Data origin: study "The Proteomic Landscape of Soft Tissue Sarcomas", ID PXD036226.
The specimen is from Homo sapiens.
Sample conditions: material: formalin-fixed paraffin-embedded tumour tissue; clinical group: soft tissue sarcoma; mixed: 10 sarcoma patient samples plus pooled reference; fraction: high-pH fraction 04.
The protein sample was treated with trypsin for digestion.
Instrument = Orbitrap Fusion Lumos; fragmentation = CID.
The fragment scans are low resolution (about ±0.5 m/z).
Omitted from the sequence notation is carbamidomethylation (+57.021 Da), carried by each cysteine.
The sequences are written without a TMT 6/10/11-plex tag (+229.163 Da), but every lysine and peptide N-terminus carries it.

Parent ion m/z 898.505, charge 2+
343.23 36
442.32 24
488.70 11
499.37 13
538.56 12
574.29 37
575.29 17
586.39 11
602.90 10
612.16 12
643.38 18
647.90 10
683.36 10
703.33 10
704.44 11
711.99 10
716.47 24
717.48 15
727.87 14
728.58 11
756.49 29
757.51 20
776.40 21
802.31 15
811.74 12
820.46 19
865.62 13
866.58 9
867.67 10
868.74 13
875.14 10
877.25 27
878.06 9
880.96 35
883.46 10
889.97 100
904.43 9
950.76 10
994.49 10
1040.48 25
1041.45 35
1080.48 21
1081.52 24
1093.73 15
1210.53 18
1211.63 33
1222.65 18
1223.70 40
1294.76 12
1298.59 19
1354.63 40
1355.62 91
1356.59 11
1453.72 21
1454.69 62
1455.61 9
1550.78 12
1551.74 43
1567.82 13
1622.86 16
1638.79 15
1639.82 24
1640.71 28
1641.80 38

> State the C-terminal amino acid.
The residue is arginine (R).

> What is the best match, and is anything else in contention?
LVGSGLHTVEAAGEAR (99%)

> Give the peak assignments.
574.29 is y6, 703.33 is y7, 802.31 is y8, 1040.48 is y10, 1210.53 is y12, 1354.63 is y14, 1453.72 is y15, 343.23 is b1, 442.32 is b2, 499.37 is b3, 586.39 is b4, 643.38 is b5, 756.49 is b6, 994.49 is b8, 1093.73 is b9, 1222.65 is b10, 1550.78 is b14, 865.62 is a7, 575.29 is y6 iso1

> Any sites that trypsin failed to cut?
No missed cleavages.